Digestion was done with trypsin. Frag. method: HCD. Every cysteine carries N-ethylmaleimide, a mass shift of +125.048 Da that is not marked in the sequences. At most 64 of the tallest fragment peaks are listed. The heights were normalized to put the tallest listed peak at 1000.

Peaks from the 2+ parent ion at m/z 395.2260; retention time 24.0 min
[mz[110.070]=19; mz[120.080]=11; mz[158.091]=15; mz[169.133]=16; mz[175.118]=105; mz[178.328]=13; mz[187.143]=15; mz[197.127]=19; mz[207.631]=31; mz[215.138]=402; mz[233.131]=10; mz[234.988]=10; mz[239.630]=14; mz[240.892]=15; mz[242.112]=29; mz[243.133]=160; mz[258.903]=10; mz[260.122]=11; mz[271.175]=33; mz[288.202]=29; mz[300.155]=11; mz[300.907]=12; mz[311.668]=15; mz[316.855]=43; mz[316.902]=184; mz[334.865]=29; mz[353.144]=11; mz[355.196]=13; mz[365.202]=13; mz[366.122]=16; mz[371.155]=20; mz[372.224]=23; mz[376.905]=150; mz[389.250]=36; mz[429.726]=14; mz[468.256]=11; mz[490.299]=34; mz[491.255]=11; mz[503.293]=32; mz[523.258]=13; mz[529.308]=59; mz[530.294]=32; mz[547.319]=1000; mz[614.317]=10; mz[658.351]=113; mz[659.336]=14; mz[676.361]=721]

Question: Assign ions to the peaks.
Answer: 175.12 (y(1) +R) | 288.20 (y(2) +L) | 389.25 (y(3) +T) | 490.30 (y(4) +T) | 547.32 (y(5) +G) | 676.36 (y(6) +E) | 243.13 (b(2) +IE) | 300.16 (b(3) +G) | 158.09 (y(1)-NH3) | 271.18 (y(2)-NH3) | 372.22 (y(3)-NH3) | 529.31 (y(5)-H2O) | 530.29 (y(5)-NH3) | 658.35 (y(6)-H2O) | 659.34 (y(6)-NH3) | 215.14 (a(2)) | 242.11 (int. GTT-H2O) | 260.12 (int. GTT)

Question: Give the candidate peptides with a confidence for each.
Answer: IEGTTLR (near certain)

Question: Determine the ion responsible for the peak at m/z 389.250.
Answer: For m/z 389.250, the assignment is y(3): the last 3 residues (TLR), charge 1+.